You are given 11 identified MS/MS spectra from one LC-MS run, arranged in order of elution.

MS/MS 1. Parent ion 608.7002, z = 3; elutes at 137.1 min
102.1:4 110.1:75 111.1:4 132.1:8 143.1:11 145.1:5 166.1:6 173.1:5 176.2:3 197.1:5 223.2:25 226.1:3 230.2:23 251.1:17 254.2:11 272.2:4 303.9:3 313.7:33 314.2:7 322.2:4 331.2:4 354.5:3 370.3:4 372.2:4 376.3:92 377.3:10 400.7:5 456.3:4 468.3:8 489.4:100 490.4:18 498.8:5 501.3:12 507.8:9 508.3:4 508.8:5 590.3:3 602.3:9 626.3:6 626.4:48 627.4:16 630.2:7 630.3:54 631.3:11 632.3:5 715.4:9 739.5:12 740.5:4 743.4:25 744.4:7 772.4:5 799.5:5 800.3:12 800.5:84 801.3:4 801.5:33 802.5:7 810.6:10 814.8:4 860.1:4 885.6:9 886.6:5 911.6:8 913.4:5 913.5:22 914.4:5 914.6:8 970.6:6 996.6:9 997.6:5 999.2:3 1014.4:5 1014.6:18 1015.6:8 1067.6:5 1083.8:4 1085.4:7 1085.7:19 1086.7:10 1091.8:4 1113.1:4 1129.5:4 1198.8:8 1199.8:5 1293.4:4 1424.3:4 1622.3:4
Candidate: [+42.0106]-VRSGK[+229.1629]NGDLHLK[+229.1629] (prob. 0.99)
Peak identities:
immonium H: 110.1
y3++: 313.7
y4++: 370.3
y1: 376.3
y1 13C: 377.3
y6++: 456.3
y2: 489.4
y2 13C: 490.4
y3: 626.4
y3 13C: 627.4
y4: 739.5
y4 13C: 740.5
b5: 799.5
a6: 885.6
y6: 911.6
b6: 913.5
b6 13C: 914.4
b7: 970.6
b8-H2O: 1067.6
b8: 1085.7
b8 13C: 1086.7
b9: 1198.8
b9 13C: 1199.8

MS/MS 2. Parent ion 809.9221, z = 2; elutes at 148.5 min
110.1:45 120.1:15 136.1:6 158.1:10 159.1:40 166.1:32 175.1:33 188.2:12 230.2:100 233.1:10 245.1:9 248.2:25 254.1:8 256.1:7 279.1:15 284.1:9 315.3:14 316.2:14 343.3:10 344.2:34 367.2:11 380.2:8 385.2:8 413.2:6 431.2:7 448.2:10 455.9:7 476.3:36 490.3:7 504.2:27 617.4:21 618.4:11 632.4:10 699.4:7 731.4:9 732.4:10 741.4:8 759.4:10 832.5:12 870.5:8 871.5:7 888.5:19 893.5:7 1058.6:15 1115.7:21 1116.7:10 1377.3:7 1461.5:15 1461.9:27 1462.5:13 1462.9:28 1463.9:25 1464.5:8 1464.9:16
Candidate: [+229.1629]-NC[+57.0215]PWTVALWSR (prob. 0.99)
Peak identities:
y1-NH3: 158.1
immonium W: 159.1
y1: 175.1
y2-NH3: 245.1
a1: 316.2
b1: 344.2
y3-NH3: 431.2
y3: 448.2
a2: 476.3
b2: 504.2
y5: 632.4
y6: 731.4
a4: 759.4
y7: 832.5
b5-H2O: 870.5
b5: 888.5
b7: 1058.6
y9: 1115.7
y9 13C: 1116.7

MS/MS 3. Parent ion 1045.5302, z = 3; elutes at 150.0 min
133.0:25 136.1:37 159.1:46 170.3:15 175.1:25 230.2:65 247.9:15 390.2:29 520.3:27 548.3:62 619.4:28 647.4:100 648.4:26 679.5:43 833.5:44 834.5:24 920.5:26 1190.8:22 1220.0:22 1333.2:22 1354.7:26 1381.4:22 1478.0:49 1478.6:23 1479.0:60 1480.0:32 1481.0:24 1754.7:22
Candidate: [+229.1629]-C[+57.0215]SAVWSEDGC[+57.0215]IYPATITSIDFK[+229.1629]R (prob. 0.90)
Peak identities:
immonium Y: 136.1
immonium W: 159.1
y1: 175.1
b1: 390.2
a3: 520.3
b3: 548.3
a4: 619.4
b4: 647.4
b4 13C: 648.4
y3: 679.5
b5: 833.5
b5 13C: 834.5
b6: 920.5
y8-H2O: 1190.8
b20-H2O++ or b20-NH3++: 1220.0
y11: 1478.0
b13: 1754.7

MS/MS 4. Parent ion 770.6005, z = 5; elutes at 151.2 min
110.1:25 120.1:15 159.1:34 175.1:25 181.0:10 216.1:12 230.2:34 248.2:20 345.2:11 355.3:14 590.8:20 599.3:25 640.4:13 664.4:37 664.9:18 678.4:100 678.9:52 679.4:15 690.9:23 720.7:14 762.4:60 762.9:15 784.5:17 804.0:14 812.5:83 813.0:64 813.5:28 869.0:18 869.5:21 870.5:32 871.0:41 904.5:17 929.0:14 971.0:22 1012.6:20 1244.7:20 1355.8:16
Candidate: [+229.1629]-YVLTGRYDSAPATDGSGTALGWTVAWK[+229.1629]NNYR (prob. 0.90)
Peak identities:
immonium W: 159.1
y1: 175.1
y7++: 590.8
b8++: 599.3
y8++: 640.4
b10++: 678.4
y9++: 690.9
b12++: 762.4
y11++: 812.5
b13++: 813.0
y12++: 869.0
b14++: 870.5
y13++: 904.5
b17++: 971.0
b18-H2O++: 1012.6
b10: 1355.8

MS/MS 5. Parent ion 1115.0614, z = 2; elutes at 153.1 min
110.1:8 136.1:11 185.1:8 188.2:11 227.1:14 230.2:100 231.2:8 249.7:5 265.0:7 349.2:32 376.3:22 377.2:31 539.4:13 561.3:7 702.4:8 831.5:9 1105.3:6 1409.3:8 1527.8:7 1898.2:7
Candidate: [+229.1629]-FPSPEYETFAEYYK[+229.1629] (prob. 0.90)
Peak identities:
immonium Y: 136.1
a1: 349.2
y1: 376.3
b1: 377.2
y2: 539.4
b3: 561.3
y3: 702.4
y4: 831.5
b11: 1527.8

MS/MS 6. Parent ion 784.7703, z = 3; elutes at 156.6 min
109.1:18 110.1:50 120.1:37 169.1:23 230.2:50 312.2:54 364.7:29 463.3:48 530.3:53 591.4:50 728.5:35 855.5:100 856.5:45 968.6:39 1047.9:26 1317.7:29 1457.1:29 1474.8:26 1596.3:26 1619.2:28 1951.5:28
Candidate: [+229.1629]-EGNPLDIPVDVFVHQSK[+229.1629] (prob. 0.90)
Peak identities:
immonium H: 110.1
immonium F: 120.1
y4++: 364.7
y2: 463.3
b3: 530.3
y3: 591.4
y4: 728.5
b6: 855.5
b6 13C: 856.5
b7: 968.6

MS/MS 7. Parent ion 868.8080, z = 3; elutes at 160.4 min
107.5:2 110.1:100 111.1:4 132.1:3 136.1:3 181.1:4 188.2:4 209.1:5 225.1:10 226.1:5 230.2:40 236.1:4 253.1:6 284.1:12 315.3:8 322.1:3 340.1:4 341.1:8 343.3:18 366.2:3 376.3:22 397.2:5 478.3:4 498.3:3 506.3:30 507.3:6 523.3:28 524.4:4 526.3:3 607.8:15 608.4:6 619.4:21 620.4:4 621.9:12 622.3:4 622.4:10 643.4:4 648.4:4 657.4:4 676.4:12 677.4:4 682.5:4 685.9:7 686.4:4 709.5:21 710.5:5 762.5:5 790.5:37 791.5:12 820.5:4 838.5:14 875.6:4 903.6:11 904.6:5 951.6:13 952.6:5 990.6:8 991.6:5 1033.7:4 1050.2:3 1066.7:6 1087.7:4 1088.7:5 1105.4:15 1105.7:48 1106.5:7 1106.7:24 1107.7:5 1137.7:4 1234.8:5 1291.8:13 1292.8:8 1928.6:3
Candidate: [+229.1629]-LYIGNLSDHAGPADLESVFK[+229.1629] (prob. 0.99)
Peak identities:
immonium H: 110.1
immonium Y: 136.1
a1: 315.3
b1: 343.3
y1: 376.3
a2: 478.3
b2: 506.3
b2 13C: 507.3
y2: 523.3
y2 13C: 524.4
b3: 619.4
b3 13C: 620.4
b9++: 621.9
y3: 622.4
b10++: 657.4
b4: 676.4
b4 13C: 677.4
b11++: 685.9
y4: 709.5
y4 13C: 710.5
a5: 762.5
b5: 790.5
b5 13C: 791.5
y5-H2O: 820.5
y5: 838.5
b6: 903.6
b6 13C: 904.6
y6: 951.6
y6 13C: 952.6
b7: 990.6
b7 13C: 991.6
y18++: 1050.2
y7: 1066.7
b8-H2O: 1087.7
b8-NH3: 1088.7
b8: 1105.7
y8: 1137.7
y9: 1234.8
y10: 1291.8
y10 13C: 1292.8

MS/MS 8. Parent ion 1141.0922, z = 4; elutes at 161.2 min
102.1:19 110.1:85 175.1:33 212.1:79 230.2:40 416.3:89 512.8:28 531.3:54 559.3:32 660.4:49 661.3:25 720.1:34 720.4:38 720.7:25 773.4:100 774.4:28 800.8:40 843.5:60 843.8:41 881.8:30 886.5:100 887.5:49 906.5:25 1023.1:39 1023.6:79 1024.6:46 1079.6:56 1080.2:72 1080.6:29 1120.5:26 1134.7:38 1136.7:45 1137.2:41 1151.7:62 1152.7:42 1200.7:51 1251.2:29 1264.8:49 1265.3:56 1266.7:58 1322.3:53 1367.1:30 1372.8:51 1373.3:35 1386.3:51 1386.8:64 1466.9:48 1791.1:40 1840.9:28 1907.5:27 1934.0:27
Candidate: [+229.1629]-ITDK[+229.1629]SYIDRDSEYLLQENEPNLSLDQHLLEDLQR (prob. 0.99)
Peak identities:
immonium H: 110.1
y1: 175.1
y3: 416.3
y4: 531.3
b3: 559.3
y5: 660.4
y5 13C: 661.3
y6: 773.4
y6 13C: 774.4
b17+++: 843.5
b18+++: 881.8
y7: 886.5
y7 13C: 887.5
b13++: 1023.1
y8: 1023.6
y8 13C: 1024.6
b14++: 1079.6
y9-NH3: 1134.7
y9: 1151.7
y9 13C: 1152.7
b17++: 1264.8
y10: 1266.7
b19++: 1386.3
y12: 1466.9
y15: 1791.1

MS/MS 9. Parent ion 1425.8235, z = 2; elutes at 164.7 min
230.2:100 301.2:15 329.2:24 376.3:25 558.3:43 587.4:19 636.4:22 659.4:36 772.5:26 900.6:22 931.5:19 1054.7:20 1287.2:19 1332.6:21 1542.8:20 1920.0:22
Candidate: [+229.1629]-VNDTIQIDLETGK[+229.1629]ITDFIK[+229.1629] (prob. 0.90)
Peak identities:
a1: 301.2
b1: 329.2
y1: 376.3
b3: 558.3
y3: 636.4
b4: 659.4
b5: 772.5
b6: 900.6

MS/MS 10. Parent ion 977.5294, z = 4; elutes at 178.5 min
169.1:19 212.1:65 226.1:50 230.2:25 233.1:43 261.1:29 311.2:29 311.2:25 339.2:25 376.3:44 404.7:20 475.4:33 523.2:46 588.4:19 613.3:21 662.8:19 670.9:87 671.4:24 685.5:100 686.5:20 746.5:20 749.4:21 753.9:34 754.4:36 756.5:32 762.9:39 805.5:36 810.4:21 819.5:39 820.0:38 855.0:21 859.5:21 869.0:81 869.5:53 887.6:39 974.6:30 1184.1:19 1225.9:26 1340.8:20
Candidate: [+229.1629]-QGPPHINHDDPSLVPNVPYFDLPAGLMAPLVK[+229.1629] (prob. 0.90)
Peak identities:
y1: 376.3
y2: 475.4
y3: 588.4
b9++ or y10++: 613.3
b10++: 670.9
y4: 685.5
y4 13C: 686.5
b5: 746.5
y5: 756.5
b12++: 762.9
b13-H2O++: 810.4
b13++: 819.5
b6: 859.5
b14++: 869.0
y6: 887.6
b16++: 974.6
y31+++: 1184.1
y10: 1225.9
b10: 1340.8

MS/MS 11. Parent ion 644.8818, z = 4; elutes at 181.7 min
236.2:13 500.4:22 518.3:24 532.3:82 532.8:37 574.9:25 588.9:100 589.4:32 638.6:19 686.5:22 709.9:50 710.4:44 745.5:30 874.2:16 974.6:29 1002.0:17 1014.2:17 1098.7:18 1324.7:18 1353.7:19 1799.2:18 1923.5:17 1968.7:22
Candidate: [+229.1629]-K[+229.1629]FEAEILEAISSNSVVIIR (prob. 0.90)
Peak identities:
y4: 500.4
b5++: 532.3
b6++: 588.9
y6: 686.5
b8++: 709.9
b9++: 745.5
y9: 974.6

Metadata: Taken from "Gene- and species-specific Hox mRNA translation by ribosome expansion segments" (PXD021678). The sample was taken from Mus musculus. The study asks how a stem-loop in the 5' UTR of mouse Hoxa9 mRNA recruits ribosomes through rRNA expansion segment ES9S. RNA-protein complexes were pulled down with 4xS1m-aptamer fusion RNAs (Hoxa9 elements P3 and P4 in C3H/10T1/2 cell lysate; Hoxa9 IRES180 and an unrelated viral IRES in E11.5 embryo lysate) against an aptamer-only control, and quantified by TMT 6plex. The proteins had been digested by trypsin. Peptides were fragmented with HCD and the spectra were recorded on LTQ Orbitrap Elite. Fragment masses are of low resolution, good to about 0.5 m/z.